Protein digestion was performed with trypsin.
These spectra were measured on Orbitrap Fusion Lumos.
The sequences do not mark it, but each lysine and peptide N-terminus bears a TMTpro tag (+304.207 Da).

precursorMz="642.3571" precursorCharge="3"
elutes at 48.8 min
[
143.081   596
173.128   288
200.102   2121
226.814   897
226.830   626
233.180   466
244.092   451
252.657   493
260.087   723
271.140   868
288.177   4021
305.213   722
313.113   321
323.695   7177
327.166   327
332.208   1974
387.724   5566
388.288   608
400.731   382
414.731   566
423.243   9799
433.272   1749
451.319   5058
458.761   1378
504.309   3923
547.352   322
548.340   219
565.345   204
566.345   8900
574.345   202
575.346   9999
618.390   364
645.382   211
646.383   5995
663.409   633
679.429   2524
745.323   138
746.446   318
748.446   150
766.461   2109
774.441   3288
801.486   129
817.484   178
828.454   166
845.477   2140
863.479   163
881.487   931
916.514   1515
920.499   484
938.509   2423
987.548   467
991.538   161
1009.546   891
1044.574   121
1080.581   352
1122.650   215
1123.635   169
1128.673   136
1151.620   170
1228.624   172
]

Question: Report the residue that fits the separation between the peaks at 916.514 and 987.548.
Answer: The spacing of 71.034 matches alanine (A), whose residue mass is 71.037.

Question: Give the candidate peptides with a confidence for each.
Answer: QAAAQAAAGDSLDK
Match confidence: confident

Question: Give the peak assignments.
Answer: y1 451.319, y2 566.345, y3 679.429, y4 766.461, y5 881.487, y6 938.509, y7 1009.546, y8 1080.581, y9 1151.620, b1 433.272, b2 504.309, b3 575.346, b4 646.383, b5 774.441, b6 845.477, b7 916.514, b8 987.548, b9 1044.574, y2-H2O 548.340, y4-H2O 748.446, y5-H2O 863.479, y6-H2O 920.499, y7-H2O 991.538, b6-NH3 828.454, b11-H2O 1228.624, a3 547.352, a4 618.390, a5 746.446, a6 817.484, int AA 143.081, int AQ 200.102, int AGD 244.092, int GDS 260.087, int AAQ 271.140, whole tag 305.213

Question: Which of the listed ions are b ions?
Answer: b1, b2, b3, b4, b5, b6, b7, b8 and b9.